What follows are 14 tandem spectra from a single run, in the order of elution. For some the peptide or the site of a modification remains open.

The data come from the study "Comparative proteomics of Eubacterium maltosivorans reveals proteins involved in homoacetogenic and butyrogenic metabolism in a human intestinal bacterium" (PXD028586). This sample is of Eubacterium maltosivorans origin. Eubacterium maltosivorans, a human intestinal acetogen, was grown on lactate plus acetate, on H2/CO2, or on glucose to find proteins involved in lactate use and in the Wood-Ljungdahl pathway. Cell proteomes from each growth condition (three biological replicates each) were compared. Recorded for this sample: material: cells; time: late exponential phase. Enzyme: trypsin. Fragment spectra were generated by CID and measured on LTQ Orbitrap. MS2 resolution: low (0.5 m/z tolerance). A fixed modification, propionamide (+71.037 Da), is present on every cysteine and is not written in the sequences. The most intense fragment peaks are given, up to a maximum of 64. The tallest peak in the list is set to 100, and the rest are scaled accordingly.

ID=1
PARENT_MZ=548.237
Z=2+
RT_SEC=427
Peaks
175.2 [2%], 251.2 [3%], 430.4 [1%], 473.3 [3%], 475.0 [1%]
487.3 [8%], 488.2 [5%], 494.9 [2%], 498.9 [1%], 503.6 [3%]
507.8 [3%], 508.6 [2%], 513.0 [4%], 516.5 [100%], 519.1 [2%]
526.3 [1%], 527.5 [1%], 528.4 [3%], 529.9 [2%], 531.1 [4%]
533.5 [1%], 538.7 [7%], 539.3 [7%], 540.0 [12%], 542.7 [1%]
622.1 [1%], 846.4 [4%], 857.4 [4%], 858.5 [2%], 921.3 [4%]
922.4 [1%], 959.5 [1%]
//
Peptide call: RCVDM(+15.99)NDR
Assignment confidence: 90%
PTMs: oxidation on M5 | Protein match: Formate--tetrahydrofolate ligase (fhs, A0A4P9C900)
Annotated peaks: 175.2: y1; 528.4: b4-NH3; 539.3: prec-H2O++

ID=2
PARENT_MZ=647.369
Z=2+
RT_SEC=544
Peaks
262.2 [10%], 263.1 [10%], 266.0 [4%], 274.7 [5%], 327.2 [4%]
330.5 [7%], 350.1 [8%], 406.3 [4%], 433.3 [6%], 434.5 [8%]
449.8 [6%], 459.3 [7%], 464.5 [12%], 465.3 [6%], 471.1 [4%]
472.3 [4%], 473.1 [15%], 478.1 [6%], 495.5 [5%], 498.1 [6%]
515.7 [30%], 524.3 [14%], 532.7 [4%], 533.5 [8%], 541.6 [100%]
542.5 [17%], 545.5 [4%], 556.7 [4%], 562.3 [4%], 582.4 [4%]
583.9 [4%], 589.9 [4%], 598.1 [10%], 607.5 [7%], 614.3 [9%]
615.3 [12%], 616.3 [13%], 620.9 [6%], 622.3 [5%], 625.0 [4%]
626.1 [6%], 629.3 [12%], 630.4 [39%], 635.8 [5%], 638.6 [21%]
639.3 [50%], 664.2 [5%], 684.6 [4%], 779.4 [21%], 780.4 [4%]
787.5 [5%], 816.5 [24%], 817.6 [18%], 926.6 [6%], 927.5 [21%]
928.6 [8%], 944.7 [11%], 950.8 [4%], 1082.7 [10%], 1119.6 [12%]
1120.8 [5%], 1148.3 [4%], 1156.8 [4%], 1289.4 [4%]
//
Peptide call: VLHQGEDKIVR
Assignment confidence: 99%
PTMs: none | Protein match: DNA-directed RNA polymerase subunit beta (rpoB, A0A4P9C8F8)
Annotated peaks: 350.1: b3; 473.1: y8++; 478.1: b4; 515.7: y4; 541.6: y9++; 598.1: y10++; 630.4: y5; 638.6: prec-H2O++; 639.3: prec-NH3++; 664.2: b6; 779.4: b7; 780.4: b7 iso1; 816.5: y7; 926.6: y8-H2O; 927.5: y8-NH3; 928.6: y8-NH3 iso1; 944.7: y8; 1119.6: b10

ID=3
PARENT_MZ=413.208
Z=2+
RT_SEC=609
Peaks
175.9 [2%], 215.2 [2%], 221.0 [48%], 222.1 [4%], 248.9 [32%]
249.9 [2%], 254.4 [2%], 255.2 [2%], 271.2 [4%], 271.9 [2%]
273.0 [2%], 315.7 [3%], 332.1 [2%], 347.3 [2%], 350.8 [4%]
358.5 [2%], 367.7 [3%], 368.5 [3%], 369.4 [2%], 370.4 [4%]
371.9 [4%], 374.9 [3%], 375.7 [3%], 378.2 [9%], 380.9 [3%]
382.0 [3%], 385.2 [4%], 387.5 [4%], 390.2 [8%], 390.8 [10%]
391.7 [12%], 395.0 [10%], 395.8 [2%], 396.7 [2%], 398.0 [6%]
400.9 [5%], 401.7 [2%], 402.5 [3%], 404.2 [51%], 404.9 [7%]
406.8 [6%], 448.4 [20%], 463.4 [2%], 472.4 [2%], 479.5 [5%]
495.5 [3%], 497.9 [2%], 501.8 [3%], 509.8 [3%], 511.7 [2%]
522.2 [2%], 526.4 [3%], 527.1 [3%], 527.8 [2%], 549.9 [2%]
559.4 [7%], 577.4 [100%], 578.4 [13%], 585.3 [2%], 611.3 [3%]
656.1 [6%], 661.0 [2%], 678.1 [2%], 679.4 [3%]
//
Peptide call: TFETATR
Assignment confidence: 80%
Annotated peaks: 221.0: a2; 347.3: y3; 378.2: b3; 404.2: prec-H2O++; 448.4: y4; 559.4: y5-H2O; 577.4: y5; 578.4: y5 iso1

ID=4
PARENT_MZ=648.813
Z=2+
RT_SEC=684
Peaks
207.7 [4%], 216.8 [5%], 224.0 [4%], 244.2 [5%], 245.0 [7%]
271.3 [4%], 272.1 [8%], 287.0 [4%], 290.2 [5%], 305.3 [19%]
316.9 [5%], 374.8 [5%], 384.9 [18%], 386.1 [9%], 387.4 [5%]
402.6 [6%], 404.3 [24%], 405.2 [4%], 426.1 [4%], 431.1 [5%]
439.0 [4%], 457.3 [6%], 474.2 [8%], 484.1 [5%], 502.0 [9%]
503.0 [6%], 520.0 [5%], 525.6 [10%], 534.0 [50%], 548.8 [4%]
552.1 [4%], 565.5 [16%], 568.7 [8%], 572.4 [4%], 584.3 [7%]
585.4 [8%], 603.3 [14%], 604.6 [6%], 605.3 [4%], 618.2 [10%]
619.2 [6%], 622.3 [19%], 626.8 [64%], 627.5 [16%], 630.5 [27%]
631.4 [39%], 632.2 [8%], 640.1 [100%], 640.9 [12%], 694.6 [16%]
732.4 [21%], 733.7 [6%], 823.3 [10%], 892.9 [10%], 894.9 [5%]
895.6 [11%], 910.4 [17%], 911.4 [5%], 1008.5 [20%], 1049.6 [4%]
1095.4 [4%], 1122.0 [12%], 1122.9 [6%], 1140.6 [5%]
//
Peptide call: TERSEEYINR
Assignment confidence: 99%
PTMs: none | Protein match: Pyruvate kinase (pyk, A0A4P9C721)
Annotated peaks: 271.3: y2-H2O; 272.1: y2-NH3; 387.4: b3; 457.3: b4-NH3; 474.2: b4; 534.0: y8++; 565.5: y4; 585.4: b5-H2O; 603.3: b5; 640.1: prec-H2O++; 694.6: y5; 732.4: b6; 823.3: y6; 895.6: b7; 910.4: y7; 911.4: y7 iso1; 1008.5: b8; 1049.6: y8-NH3

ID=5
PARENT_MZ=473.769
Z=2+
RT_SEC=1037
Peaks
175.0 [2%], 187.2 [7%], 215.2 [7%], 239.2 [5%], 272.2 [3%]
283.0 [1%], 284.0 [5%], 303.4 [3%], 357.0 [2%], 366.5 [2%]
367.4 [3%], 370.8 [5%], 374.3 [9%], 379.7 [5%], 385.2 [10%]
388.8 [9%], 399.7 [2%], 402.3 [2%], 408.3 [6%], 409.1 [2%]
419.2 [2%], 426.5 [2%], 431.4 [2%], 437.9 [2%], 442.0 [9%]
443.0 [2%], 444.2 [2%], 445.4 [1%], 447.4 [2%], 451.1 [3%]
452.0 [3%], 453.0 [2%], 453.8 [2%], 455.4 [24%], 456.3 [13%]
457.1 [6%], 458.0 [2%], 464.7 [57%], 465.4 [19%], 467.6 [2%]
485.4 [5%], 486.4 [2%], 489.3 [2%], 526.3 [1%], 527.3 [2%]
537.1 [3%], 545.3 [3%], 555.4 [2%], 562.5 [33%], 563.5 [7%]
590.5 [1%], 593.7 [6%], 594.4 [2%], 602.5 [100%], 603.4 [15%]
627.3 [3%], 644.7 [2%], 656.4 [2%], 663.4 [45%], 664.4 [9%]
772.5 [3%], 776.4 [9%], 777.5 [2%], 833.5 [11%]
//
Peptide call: IGLTSTAQR
Assignment confidence: 99%
PTMs: none | Protein match: 2-methylserine hydroxymethyltransferase (mshmt, A0A4P9CBU7)
Annotated peaks: 175.0: y1; 303.4: y2; 367.4: b4-H2O; 374.3: y3; 385.2: b4; 388.8: y7++; 464.7: prec-H2O++; 562.5: y5; 563.5: y5 iso1; 663.4: y6; 664.4: y6 iso1; 772.5: b8; 776.4: y7; 777.5: y7 iso1; 833.5: y8

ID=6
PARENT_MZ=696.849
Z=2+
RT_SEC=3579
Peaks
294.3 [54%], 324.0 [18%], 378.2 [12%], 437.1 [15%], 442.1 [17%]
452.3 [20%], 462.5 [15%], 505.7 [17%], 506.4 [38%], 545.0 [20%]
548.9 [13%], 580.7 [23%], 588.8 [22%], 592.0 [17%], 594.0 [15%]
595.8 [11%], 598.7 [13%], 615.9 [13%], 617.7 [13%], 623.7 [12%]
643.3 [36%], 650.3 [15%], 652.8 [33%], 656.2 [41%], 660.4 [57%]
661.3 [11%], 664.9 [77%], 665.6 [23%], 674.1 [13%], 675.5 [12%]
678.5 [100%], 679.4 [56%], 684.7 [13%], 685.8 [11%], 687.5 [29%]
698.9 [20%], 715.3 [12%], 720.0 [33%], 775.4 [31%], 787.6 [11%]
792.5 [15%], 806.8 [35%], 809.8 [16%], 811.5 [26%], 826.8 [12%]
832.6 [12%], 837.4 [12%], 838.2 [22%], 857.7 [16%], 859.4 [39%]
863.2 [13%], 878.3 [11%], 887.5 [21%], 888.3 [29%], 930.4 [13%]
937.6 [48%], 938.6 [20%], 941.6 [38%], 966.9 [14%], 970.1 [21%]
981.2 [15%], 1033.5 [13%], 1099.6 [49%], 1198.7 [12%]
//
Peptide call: (-17.03)-QVGAILQGHPDM(+15.99)K
Assignment confidence: 95%
PTMs: cyclisation to pyroglutamate on the N-terminus and oxidation on M12 | Protein match: Transketolase (CPZ25_010845, A0A4P9C8J2)
Annotated peaks: 294.3: y2; 452.3: b5; 506.4: y4; 592.0: y11++; 643.3: y5; 675.5: b7-H2O; 887.5: b9; 941.6: y8; 1099.6: b11

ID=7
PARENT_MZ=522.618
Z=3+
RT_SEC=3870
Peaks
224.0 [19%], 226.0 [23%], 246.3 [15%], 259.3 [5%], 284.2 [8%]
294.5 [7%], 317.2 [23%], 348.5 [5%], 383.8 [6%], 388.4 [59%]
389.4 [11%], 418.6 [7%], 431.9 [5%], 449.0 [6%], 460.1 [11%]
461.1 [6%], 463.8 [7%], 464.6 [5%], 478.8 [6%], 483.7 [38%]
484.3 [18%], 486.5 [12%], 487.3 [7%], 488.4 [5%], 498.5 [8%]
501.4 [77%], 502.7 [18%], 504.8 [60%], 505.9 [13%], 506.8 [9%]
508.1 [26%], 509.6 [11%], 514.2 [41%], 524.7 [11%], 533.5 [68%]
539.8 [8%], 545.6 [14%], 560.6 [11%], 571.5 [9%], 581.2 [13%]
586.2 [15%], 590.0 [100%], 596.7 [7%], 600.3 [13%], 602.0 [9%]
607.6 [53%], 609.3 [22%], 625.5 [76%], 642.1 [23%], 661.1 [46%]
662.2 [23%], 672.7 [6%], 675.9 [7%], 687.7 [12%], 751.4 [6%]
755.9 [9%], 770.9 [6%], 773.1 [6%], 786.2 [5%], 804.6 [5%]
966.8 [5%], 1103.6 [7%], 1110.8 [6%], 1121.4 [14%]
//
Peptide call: SARPDAPAEAVLAAAR
Assignment confidence: 99%
PTMs: none | Protein match: ABC transporter ATP-binding protein (CPZ25_017515, A0A4P9CDT6)
Annotated peaks: 246.3: y2; 317.2: y3; 348.5: b7++; 383.8: b8++; 388.4: y4; 389.4: y4 iso1; 483.7: b10++; 501.4: y5; 533.5: b11++; 590.0: b12++; 600.3: y6; 625.5: b13++; 661.1: b14++

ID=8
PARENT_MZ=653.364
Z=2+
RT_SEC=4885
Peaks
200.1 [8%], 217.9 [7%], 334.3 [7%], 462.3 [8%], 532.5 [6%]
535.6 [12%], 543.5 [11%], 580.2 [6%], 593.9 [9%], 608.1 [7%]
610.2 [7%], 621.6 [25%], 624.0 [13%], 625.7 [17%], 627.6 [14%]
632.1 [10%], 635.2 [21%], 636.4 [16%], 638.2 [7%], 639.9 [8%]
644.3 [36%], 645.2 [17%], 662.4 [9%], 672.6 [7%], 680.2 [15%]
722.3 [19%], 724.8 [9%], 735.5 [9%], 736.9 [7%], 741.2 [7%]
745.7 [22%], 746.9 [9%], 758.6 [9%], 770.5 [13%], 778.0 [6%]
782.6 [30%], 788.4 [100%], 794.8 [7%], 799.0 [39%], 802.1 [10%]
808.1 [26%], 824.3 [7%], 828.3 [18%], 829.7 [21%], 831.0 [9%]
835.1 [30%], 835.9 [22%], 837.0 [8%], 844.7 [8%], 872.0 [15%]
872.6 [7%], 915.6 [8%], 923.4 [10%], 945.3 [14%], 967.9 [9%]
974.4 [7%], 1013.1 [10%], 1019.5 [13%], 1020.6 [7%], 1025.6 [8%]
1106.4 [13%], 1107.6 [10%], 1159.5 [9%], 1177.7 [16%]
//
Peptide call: KASPLEAPFAFK
Assignment confidence: 90%
PTMs: none | Protein match: Glycine cleavage system H protein (gcvH, A0A4P9CAY5)
Annotated peaks: 200.1: b2; 608.1: b6-H2O; 644.3: prec-H2O++; 680.2: y6; 923.4: b9-H2O; 1019.5: y9; 1020.6: y9 iso1; 1106.4: y10; 1159.5: b11; 1177.7: y11

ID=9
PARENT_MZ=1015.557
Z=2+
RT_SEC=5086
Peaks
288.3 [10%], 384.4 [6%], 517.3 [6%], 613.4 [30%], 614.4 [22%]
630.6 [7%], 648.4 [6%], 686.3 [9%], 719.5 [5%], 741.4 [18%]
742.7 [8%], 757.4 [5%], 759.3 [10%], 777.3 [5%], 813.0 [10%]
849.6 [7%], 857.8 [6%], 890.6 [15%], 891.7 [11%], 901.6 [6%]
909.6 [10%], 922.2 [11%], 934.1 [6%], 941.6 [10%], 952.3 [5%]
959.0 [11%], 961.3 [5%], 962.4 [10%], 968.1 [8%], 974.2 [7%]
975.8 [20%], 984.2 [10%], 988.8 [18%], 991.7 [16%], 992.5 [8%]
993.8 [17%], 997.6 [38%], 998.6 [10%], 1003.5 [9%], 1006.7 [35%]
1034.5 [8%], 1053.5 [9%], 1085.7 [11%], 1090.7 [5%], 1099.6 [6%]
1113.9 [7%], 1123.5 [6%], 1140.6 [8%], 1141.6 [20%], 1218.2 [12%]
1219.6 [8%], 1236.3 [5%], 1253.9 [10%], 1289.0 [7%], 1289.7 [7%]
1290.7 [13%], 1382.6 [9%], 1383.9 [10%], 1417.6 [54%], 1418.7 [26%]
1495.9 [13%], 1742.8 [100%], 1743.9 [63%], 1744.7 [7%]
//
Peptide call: GFKSDIEIAQEAKPLDIR
Assignment confidence: 99%
PTMs: none | Protein match: Formate--tetrahydrofolate ligase (fhs, A0A4P9C900)
Annotated peaks: 288.3: y2; 517.3: b5-H2O; 613.4: y5; 648.4: b6; 741.4: y6; 759.3: b7-H2O; 777.3: b7; 849.6: y15++; 890.6: b8; 941.6: y8; 961.3: b9; 1006.7: prec-H2O++; 1123.5: y10-NH3; 1140.6: y10; 1253.9: y11; 1289.7: b12; 1382.6: y12; 1417.6: b13; 1418.7: b13 iso1; 1495.9: y13; 1742.8: b16; 1743.9: b16 iso1

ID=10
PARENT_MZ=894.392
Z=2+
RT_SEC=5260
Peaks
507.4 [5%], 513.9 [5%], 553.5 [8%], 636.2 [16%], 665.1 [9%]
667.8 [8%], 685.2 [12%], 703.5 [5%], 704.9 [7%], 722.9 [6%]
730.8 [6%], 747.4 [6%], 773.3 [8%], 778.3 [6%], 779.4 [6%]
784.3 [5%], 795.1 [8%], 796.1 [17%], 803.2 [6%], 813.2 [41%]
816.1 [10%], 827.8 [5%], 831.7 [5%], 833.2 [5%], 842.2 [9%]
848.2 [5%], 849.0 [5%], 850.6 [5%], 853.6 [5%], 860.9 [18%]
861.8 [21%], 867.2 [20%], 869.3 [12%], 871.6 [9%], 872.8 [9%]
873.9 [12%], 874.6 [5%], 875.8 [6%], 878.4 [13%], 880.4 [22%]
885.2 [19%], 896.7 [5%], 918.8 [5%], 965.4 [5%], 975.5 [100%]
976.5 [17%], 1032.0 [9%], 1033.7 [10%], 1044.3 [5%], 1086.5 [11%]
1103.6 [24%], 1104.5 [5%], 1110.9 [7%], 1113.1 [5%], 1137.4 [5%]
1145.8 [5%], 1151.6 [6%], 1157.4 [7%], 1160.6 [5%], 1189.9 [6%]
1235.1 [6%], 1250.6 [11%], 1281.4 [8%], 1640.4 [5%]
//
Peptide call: MENYFQPEIECASR
Assignment confidence: 90%
PTMs: only the fixed ones | Protein match: Phenylacetate-coenzyme A ligase (CPZ25_016755, A0A4P9CBC2)
Annotated peaks: 636.2: y5; 685.2: b5; 796.1: b6-NH3; 813.2: b6; 878.4: y7; 885.2: prec-H2O++; 975.5: y8; 976.5: y8 iso1; 1086.5: y9-NH3; 1103.6: y9; 1104.5: y9 iso1; 1250.6: y10; 1281.4: b10

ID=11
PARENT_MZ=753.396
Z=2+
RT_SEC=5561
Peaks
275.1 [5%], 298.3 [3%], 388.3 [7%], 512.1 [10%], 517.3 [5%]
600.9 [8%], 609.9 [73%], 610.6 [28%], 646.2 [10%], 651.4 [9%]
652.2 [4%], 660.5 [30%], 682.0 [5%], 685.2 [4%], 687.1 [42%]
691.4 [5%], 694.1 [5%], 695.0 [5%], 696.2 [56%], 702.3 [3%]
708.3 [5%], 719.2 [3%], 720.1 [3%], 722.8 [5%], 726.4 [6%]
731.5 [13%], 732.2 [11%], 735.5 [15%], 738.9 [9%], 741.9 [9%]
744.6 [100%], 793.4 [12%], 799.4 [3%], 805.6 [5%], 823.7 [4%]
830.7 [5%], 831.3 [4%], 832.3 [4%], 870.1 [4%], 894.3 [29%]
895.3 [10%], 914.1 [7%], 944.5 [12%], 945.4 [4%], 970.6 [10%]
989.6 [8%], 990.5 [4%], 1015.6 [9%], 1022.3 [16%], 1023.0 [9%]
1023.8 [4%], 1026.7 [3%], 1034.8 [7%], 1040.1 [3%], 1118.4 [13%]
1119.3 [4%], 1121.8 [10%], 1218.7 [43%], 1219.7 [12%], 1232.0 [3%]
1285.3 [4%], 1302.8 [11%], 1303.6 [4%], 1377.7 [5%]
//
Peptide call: DATPVKTFEELAGK
Assignment confidence: 99%
PTMs: none | Protein match: Amino acid ABC transporter substrate-binding protein (CPZ25_001720, A0A4P9C3Y4)
Annotated peaks: 275.1: y3; 388.3: y4; 512.1: y9++; 517.3: y5; 600.9: y11-H2O++; 609.9: y11++; 646.2: y6; 651.4: y12-H2O++; 660.5: y12++; 687.1: y13-H2O++; 696.2: y13++; 744.6: prec-H2O++; 793.4: y7; 894.3: y8; 895.3: y8 iso1; 989.6: b9; 990.5: b9 iso1; 1022.3: y9; 1118.4: b10; 1119.3: b10 iso1; 1121.8: y10; 1218.7: y11; 1219.7: y11 iso1; 1302.8: b12 or y12-NH3

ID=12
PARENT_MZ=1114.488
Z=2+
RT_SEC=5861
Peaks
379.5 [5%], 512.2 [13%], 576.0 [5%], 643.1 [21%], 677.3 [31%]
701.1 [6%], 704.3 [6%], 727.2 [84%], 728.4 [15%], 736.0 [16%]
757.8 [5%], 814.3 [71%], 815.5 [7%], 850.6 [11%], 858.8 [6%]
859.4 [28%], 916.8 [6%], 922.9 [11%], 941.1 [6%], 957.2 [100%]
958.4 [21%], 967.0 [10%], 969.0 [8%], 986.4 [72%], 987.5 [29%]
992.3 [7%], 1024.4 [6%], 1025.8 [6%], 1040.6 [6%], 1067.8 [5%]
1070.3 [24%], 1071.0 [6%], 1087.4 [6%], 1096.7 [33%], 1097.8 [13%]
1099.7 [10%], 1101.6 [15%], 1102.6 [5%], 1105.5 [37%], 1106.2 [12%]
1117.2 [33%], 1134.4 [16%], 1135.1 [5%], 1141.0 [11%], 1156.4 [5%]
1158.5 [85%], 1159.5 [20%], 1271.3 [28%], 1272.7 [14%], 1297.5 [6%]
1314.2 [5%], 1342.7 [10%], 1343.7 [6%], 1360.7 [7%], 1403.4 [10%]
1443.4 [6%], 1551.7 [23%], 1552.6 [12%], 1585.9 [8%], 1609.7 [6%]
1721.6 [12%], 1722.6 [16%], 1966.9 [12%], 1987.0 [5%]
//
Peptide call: (-17.03)-QALTDMDQAIGDGDHGINMSR
Assignment confidence: 99%
PTMs: cyclisation to pyroglutamate on the N-terminus | Protein match: phosphoenolpyruvate--glycerone phosphotransferase (dhaL, A0A4P9C736)
Annotated peaks: 512.2: b5; 643.1: b6; 677.3: y6; 736.0: y14++; 814.3: y7; 815.5: y7 iso1; 858.8: y16++; 957.2: b9; 958.4: b9 iso1; 967.0: y18++; 986.4: y9; 987.5: y9 iso1; 1070.3: b10; 1101.6: y10; 1102.6: y10 iso1; 1105.5: prec-H2O++; 1106.2: prec-NH3++; 1158.5: y11; 1159.5: y11 iso1; 1271.3: y12; 1342.7: y13; 1343.7: y13 iso1; 1551.7: b15; 1552.6: b15 iso1; 1585.9: y15; 1721.6: b17; 1722.6: b17 iso1; 1966.9: b19

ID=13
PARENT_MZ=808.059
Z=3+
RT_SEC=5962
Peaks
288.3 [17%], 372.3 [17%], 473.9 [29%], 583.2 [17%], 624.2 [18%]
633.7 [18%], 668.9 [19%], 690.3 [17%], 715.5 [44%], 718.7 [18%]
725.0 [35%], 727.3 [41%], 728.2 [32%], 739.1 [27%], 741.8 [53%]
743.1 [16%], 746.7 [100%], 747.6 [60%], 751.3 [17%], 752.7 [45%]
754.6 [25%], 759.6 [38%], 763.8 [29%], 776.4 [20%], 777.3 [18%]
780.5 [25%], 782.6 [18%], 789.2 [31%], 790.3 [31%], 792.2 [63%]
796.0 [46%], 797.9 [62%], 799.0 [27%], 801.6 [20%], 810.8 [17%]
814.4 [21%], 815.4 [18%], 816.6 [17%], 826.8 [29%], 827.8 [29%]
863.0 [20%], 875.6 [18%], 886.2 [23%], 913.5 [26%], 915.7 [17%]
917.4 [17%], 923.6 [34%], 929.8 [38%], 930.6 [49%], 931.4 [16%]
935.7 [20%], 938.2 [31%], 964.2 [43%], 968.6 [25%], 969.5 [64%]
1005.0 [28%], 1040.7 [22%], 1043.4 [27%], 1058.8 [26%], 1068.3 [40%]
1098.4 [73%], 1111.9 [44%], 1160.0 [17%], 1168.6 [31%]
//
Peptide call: LLDFDEPVHAAGNIDPEDADIR
Assignment confidence: 99%
PTMs: none | Protein match: ABC transporter ATP-binding protein/permease (CPZ25_006135, A0A4P9C6B4)
Annotated peaks: 288.3: y2; 633.7: b12++; 690.3: b13++; 913.5: y8-NH3; 930.6: y8; 931.4: y8 iso1; 1043.4: y9; 1068.3: b20++; 1098.4: y20++

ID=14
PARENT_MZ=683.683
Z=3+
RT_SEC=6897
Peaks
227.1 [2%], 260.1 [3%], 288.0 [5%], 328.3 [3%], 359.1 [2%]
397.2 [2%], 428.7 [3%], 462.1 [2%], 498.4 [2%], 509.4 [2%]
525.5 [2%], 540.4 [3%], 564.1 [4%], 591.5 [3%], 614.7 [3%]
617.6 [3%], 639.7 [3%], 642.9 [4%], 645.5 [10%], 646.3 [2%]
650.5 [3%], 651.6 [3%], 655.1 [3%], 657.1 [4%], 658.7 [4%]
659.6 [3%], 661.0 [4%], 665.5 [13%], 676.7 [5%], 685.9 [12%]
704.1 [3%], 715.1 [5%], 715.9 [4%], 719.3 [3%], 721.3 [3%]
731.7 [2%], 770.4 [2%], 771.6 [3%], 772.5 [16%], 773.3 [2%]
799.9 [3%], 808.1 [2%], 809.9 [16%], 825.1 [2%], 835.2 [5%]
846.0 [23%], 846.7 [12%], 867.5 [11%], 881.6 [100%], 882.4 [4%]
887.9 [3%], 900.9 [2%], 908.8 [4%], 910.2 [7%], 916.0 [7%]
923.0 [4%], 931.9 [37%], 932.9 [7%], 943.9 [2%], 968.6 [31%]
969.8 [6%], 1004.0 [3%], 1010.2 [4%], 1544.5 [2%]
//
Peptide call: ICAFDINEEVLEDALRK
Assignment confidence: 99%
PTMs: only the fixed ones | Protein match: Prephenate dehydrogenase (CPZ25_013970, A0A4P9CC05)
Annotated peaks: 260.1: a2; 288.0: b2; 359.1: b3; 772.5: y13++; 846.0: y14++; 881.6: y15++; 968.6: y16++